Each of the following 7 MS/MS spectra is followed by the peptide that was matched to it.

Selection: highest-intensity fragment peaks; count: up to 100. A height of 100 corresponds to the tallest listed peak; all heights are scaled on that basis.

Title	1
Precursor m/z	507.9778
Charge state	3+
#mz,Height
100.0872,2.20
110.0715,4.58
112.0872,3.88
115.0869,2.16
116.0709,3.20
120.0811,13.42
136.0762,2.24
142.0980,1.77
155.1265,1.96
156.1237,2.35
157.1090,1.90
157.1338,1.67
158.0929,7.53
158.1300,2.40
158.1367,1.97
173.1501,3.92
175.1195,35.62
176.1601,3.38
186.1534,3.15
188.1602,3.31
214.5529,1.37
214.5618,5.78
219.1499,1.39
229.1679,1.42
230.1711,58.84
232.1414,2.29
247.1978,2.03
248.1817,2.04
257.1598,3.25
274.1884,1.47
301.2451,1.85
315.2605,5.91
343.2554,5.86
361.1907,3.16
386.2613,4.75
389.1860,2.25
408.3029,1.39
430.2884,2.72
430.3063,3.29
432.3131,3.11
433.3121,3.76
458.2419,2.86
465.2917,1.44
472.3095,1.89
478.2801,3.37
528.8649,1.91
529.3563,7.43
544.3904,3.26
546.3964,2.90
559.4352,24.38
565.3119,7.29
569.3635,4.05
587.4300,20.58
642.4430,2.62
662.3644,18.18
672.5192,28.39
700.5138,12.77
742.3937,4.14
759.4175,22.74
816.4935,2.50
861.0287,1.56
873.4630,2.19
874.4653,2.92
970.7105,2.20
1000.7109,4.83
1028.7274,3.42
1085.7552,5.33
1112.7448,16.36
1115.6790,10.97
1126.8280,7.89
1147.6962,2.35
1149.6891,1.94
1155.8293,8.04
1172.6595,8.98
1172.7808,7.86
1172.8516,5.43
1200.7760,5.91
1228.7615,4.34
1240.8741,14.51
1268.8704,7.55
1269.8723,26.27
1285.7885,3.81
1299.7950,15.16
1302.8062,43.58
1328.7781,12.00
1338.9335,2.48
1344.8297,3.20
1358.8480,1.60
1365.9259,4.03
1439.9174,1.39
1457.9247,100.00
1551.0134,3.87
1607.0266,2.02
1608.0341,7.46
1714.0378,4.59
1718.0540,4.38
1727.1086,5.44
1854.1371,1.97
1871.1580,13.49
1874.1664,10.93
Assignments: {"175.1195": "y1 +R", "343.2554": "b1 +(+229.16)-I", "430.2884": "b2 +S", "529.3563": "b3 +V", "642.4430": "b4 +L", "528.8649": "b6 2+ +GK(+229.16)", "1200.7760": "b8 +GS", "157.1090": "y1-H2O", "158.0929": "y1-NH3", "816.4935": "y6-CH4SO", "1115.6790": "y9-CH4SO", "315.2605": "a1", "1172.7808": "a8", "112.0872": "imm R-NH3", "230.1711": "intact tag"}
Interpretation: (+229.16)-ISVLGK(+229.16)GSM(+15.99)R
ID confidence: good, 90%
Calculated monoisotopic mass: 1520.9114 Da
Intensity explained: 21%
Bond coverage: 7 of 9
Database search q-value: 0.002
Measured neutral mass: 1520.912 Da
Residues whose order the peaks leave open: G5-K6, G7-S8

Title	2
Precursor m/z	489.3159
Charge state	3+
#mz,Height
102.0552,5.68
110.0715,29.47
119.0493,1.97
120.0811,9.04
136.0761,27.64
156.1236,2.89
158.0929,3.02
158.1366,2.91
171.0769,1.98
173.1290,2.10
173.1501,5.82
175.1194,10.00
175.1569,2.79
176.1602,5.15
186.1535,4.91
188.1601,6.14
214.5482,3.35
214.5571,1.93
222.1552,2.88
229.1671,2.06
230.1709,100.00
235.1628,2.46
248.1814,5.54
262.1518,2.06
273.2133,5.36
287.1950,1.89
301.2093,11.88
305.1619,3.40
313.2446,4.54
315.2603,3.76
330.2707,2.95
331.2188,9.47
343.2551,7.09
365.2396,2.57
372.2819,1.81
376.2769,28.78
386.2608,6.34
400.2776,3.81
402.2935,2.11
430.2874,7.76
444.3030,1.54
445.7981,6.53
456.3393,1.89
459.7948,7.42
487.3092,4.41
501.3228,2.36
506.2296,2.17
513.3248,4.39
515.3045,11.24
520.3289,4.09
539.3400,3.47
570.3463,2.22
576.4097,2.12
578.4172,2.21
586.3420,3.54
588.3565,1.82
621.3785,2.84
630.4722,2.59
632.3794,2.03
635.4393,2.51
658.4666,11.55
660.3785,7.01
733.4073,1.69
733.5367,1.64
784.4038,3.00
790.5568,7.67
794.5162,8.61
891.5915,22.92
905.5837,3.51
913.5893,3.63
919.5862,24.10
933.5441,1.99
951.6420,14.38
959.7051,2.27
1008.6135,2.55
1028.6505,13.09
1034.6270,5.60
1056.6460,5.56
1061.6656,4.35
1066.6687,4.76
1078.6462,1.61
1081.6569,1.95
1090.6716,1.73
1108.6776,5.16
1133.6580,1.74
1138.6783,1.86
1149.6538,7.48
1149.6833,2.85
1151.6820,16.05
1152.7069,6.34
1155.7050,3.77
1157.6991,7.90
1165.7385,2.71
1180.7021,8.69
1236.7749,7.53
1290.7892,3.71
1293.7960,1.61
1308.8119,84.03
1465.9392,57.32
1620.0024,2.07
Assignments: {"376.2769": "y1 +K(+229.16)", "733.5367": "y2 +K(+229.16)", "951.6420": "y4 +AF", "1066.6687": "y5 +D", "1165.7385": "y6 +V", "301.2093": "b1 +(+229.16)-A", "400.2776": "b2 +V", "515.3045": "b3 +D", "586.3420": "b4 +A", "733.4073": "b5 +F", "1090.6716": "b6 +K(+229.16)", "273.2133": "a1", "372.2819": "a2", "487.3092": "a3", "1465.9392": "prec", "120.0811": "imm F", "230.1709": "intact tag"}
Interpretation: (+229.16)-AVDAFK(+229.16)K(+229.16)
ID confidence: good, 90%
Calculated monoisotopic mass: 1464.9273 Da
Intensity explained: 33%
Bond coverage: 6 of 6
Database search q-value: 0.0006
Measured neutral mass: 1464.926 Da
Residues whose order the peaks leave open: none

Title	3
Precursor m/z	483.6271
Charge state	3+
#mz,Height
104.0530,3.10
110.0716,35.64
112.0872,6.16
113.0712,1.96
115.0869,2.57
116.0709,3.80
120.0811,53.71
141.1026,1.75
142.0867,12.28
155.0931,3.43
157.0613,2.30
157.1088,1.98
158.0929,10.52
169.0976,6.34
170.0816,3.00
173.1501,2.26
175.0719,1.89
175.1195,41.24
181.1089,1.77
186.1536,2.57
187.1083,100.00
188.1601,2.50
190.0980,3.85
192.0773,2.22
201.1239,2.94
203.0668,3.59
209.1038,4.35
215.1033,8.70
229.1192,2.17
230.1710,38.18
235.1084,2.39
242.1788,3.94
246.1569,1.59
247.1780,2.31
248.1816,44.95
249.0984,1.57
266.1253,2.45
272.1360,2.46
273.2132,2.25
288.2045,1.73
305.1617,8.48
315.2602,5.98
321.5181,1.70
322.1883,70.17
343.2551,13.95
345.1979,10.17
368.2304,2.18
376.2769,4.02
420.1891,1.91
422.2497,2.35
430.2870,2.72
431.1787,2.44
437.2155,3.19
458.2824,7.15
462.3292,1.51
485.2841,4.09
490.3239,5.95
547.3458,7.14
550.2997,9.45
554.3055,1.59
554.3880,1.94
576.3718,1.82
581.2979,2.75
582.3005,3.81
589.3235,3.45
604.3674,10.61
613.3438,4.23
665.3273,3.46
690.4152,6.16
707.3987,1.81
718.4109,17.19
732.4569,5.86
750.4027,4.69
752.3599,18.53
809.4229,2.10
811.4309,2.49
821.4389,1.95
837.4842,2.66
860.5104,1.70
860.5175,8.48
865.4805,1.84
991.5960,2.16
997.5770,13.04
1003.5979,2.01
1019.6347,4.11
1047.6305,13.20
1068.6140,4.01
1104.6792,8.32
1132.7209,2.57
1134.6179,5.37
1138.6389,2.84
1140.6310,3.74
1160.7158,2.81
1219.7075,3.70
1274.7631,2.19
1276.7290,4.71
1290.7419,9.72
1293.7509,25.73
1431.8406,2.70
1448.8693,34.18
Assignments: {"175.1195": "y1 +R", "991.5960": "y6", "1104.6792": "y7 +I", "345.1979": "b1 +(+229.16)-D", "458.2824": "b2 +I", "589.3235": "b3 +M", "1047.6305": "b5 +TK(+229.16)", "1160.7158": "b6 +L", "1274.7631": "b7 +N", "157.1088": "y1-H2O", "158.0929": "y1-NH3", "272.1360": "y2-NH3", "430.2870": "a2", "1019.6347": "a5", "1132.7209": "a6", "1448.8693": "prec", "104.0530": "imm M", "112.0872": "imm R-NH3", "230.1710": "intact tag"}
Interpretation: (+229.16)-DIMTK(+229.16)LNR
ID confidence: good, 90%
Calculated monoisotopic mass: 1447.8587 Da
Intensity explained: 23%
Bond coverage: 6 of 7
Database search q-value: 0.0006
Measured neutral mass: 1447.859 Da
Residues whose order the peaks leave open: T4-K5

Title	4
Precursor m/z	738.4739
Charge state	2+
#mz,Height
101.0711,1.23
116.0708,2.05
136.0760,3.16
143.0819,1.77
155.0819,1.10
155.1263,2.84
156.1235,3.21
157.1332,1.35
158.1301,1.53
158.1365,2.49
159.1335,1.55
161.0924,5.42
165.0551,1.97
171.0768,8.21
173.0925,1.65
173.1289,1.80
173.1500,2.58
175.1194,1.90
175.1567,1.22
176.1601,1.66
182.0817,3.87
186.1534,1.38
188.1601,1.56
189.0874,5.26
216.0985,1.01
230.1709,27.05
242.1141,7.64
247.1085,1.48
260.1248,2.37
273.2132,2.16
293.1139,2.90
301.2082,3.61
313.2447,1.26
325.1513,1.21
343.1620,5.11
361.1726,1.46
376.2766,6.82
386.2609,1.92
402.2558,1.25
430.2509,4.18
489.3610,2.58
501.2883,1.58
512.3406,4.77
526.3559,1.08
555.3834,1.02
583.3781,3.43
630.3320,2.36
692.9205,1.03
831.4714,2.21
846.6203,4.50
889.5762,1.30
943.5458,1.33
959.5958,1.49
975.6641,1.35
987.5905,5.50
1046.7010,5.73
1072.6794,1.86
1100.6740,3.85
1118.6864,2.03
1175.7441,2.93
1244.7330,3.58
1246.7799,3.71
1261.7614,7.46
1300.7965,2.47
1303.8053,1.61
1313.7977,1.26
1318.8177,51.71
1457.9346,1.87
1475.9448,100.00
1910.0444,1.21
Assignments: {"376.2766": "y1 +K(+229.16)", "489.3610": "y2 +I", "846.6203": "y3 +K(+229.16)", "975.6641": "y4 +E", "1046.7010": "y5 +A", "1175.7441": "y6 +E", "301.2082": "b1 +(+229.16)-A", "430.2509": "b2 +E", "501.2883": "b3 +A", "630.3320": "b4 +E", "987.5905": "b5 +K(+229.16)", "1100.6740": "b6 +I", "273.2132": "a1", "402.2558": "a2", "959.5958": "a5", "1072.6794": "a6", "1475.9448": "prec", "230.1709": "intact tag"}
Interpretation: (+229.16)-AEAEK(+229.16)IK(+229.16)
ID confidence: good, 90%
Calculated monoisotopic mass: 1474.9328 Da
Intensity explained: 50%
Bond coverage: 6 of 6
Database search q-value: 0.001
Measured neutral mass: 1474.933 Da
Residues whose order the peaks leave open: none

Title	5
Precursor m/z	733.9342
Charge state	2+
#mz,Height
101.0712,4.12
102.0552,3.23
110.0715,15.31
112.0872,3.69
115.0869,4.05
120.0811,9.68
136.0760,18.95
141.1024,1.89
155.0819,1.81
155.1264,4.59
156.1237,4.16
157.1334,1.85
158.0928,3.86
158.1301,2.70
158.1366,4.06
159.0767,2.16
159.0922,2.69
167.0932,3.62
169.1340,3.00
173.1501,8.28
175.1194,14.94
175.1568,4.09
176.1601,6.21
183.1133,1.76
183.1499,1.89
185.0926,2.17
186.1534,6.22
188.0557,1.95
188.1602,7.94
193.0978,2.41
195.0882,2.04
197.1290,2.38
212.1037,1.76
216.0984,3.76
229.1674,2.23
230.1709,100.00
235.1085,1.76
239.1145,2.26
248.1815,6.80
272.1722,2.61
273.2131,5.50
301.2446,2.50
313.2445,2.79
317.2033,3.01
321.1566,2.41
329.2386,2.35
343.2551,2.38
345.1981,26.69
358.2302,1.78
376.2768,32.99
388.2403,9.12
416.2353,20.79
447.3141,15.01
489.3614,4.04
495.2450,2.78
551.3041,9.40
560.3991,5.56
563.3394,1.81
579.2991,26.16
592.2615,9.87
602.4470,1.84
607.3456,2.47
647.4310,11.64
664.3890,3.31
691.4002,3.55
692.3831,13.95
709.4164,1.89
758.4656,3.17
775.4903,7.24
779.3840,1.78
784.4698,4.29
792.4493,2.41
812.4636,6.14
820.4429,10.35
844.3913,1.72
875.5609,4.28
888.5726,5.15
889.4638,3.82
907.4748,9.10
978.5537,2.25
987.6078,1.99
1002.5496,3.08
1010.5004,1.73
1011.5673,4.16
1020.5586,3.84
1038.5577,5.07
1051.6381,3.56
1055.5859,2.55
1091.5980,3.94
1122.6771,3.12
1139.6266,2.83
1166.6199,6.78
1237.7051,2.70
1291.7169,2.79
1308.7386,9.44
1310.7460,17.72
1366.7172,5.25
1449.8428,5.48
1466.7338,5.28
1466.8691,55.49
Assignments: {"376.2768": "y1 +K(+229.16)", "447.3141": "y2 +A", "560.3991": "y3 +L", "647.4310": "y4 +S", "775.4903": "y5 +Q", "888.5726": "y6 +L", "1051.6381": "y7 +Y", "1122.6771": "y8 +A", "345.1981": "b1 +(+229.16)-D", "416.2353": "b2 +A", "579.2991": "b3 +Y", "692.3831": "b4 +L", "820.4429": "b5 +Q", "907.4748": "b6 +S", "1020.5586": "b7 +L", "1091.5980": "b8 +A", "758.4656": "y5-NH3", "889.4638": "b6-H2O", "1002.5496": "b7-H2O", "317.2033": "a1", "551.3041": "a3", "664.3890": "a4", "792.4493": "a5", "1466.8691": "prec", "101.0712": "imm Q", "136.0760": "imm Y", "230.1709": "intact tag"}
Interpretation: (+229.16)-DAYLQSLAK(+229.16)
ID confidence: firm, 99%
Calculated monoisotopic mass: 1465.8546 Da
Intensity explained: 57%
Bond coverage: 8 of 8
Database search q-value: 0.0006
Measured neutral mass: 1465.854 Da
Residues whose order the peaks leave open: none

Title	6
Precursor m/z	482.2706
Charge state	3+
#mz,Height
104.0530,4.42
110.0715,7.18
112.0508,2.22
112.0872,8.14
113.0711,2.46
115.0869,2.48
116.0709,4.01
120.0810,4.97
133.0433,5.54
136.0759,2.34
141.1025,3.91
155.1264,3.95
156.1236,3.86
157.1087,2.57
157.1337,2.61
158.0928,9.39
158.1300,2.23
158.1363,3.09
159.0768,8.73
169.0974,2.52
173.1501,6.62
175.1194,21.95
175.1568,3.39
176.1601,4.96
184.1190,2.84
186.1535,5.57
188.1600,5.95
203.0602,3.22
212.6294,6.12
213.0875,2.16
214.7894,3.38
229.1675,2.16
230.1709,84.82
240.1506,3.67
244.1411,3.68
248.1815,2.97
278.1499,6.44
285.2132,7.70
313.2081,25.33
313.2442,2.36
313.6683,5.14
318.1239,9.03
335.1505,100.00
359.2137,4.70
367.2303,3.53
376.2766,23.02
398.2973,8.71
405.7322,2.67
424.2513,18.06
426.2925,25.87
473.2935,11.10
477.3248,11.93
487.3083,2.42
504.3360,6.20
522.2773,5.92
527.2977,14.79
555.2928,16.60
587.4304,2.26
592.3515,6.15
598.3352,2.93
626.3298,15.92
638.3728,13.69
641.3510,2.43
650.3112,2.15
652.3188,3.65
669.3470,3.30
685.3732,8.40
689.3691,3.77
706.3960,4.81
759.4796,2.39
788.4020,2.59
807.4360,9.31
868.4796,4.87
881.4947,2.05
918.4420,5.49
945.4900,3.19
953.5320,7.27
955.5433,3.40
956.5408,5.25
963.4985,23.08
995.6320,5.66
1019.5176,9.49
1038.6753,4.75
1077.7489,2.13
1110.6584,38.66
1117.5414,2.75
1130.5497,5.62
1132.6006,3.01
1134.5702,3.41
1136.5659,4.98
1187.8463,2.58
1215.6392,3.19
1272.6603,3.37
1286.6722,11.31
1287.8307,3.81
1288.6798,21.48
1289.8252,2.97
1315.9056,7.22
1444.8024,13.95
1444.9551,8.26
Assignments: {"376.2766": "y1 +K(+229.16)", "477.3248": "y2 +T", "592.3515": "y3 +D", "706.3960": "y4 +N", "367.2303": "b1 +(+229.16)-H", "184.1190": "b1 2+", "424.2513": "b2 +G", "212.6294": "b2 2+", "555.2928": "b3 +M", "278.1499": "b3 2+", "626.3298": "b4 +A", "313.6683": "b4 2+", "689.3691": "y4-NH3", "527.2977": "a3", "598.3352": "a4", "1444.8024": "prec", "104.0530": "imm M", "110.0715": "imm H", "230.1709": "intact tag"}
Interpretation: (+229.16)-HGMALNDTK(+229.16)
ID confidence: firm, 99%
Calculated monoisotopic mass: 1443.7910 Da
Intensity explained: 29%
Bond coverage: 8 of 8
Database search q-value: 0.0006
Measured neutral mass: 1443.790 Da
Residues whose order the peaks leave open: none

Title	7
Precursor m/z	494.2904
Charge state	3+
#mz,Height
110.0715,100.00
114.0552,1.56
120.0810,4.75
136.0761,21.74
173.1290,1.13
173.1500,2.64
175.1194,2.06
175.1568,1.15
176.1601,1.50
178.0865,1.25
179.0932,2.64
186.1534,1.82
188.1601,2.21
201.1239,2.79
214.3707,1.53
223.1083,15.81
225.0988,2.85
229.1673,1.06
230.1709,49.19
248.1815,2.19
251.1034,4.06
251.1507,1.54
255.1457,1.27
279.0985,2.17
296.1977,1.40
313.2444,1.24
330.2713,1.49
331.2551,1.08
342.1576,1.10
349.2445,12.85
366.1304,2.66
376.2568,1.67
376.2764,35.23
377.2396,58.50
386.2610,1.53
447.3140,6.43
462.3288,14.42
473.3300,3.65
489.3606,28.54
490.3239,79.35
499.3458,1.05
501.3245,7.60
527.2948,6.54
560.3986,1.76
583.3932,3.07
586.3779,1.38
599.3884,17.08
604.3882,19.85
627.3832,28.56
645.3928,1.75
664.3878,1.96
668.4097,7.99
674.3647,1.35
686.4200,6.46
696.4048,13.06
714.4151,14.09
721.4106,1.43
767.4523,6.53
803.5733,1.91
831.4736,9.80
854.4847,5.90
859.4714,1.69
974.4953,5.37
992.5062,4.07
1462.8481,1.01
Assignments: {"376.2764": "y1 +K(+229.16)", "489.3606": "y2 +L", "604.3882": "y3 +D", "767.4523": "y4 +Y", "854.4847": "y5 +S", "377.2396": "b1 +(+229.16)-F", "490.3239": "b2 +L", "627.3832": "b3 +H", "714.4151": "b4 +S", "992.5062": "b6 +YD", "586.3779": "y3-H2O", "696.4048": "b4-H2O", "859.4714": "b5-H2O", "974.4953": "b6-H2O", "349.2445": "a1", "462.3288": "a2", "599.3884": "a3", "686.4200": "a4", "223.1083": "SY-CO internal", "225.0988": "HS internal", "251.1034": "SY internal", "251.1507": "LH internal", "279.0985": "YD internal", "366.1304": "SYD internal", "110.0715": "imm H", "120.0810": "imm F", "136.0761": "imm Y", "230.1709": "intact tag"}
Interpretation: (+229.16)-FLHSYDLK(+229.16)
ID confidence: firm, 99%
Calculated monoisotopic mass: 1479.8491 Da
Intensity explained: 86%
Bond coverage: 7 of 7
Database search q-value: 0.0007
Measured neutral mass: 1479.849 Da
Residues whose order the peaks leave open: none

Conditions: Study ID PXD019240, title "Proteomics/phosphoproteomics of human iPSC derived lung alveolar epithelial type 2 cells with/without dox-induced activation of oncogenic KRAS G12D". The material is from Homo sapiens. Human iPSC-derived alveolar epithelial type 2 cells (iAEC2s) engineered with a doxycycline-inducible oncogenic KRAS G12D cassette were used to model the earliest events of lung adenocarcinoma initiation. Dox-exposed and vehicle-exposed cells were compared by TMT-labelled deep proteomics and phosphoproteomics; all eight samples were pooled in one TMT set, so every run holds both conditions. Protein cleavage by trypsin. The measurements were made on Q Exactive HF-X. The software merged each recognised isotope cluster into one peak at charge 1.